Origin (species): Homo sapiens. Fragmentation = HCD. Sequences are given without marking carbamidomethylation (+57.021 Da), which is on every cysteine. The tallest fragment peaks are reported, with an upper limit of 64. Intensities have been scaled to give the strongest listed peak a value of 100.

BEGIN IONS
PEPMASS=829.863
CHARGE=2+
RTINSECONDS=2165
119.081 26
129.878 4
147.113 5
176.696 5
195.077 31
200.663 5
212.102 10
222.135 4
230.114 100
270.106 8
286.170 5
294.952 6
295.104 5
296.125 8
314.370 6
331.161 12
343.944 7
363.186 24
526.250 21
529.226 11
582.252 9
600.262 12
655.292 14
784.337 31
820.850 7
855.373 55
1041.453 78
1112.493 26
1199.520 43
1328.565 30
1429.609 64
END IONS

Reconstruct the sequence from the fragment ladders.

A precursor at m/z 829.863 with charge 2+ means a neutral mass of 1657.711 Da.

y ladder as read from the C-terminus, with water plus a proton (19.018) as the base:
y1 147.113: +128.095 = K
y3 363.186: +216.073 = a gap (could be D + T, or E + S, in either order)
y4 526.250: +163.064 = Y
y5 655.292: +129.042 = E
y6 784.337: +129.045 = E
y7 855.373: +71.036 = A
y8 1041.453: +186.080 = W
y9 1112.493: +71.040 = A
y10 1199.520: +87.027 = S
y11 1328.565: +129.045 = E
y12 1429.609: +101.044 = T
Subtract the last y ion from the whole peptide (MH+): 229.11 = a gap (could be Q + T, in either order)

b fragments, read from the N-terminus, starting with one proton (1.007):
b2 230.114: +229.107 = a gap (could be Q + T, in either order)
b3 331.161: +101.047 = T

These singly charged ions give only part of the sequence: (229.107 Da)TESAWAEEY(216.073 Da)K.

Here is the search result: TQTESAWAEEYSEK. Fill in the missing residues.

The gap of 229.107 is TQ, calculated 229.106.
The gap of 216.073 is SE, calculated 216.075.
Total: 1657.711 Da calculated, 1657.711 Da from the precursor.

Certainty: high
Fragment annotation:
y1: 147.113
b2-H2O: 212.102
b2: 230.114
b3: 331.161
y3: 363.186
y4: 526.250
b5-H2O: 529.226
y10++: 600.262
y5: 655.292
y6: 784.337
precursor-H2O++: 820.850
y7: 855.373
y8: 1041.453
y9: 1112.493
y10: 1199.520
y11: 1328.565
y12: 1429.609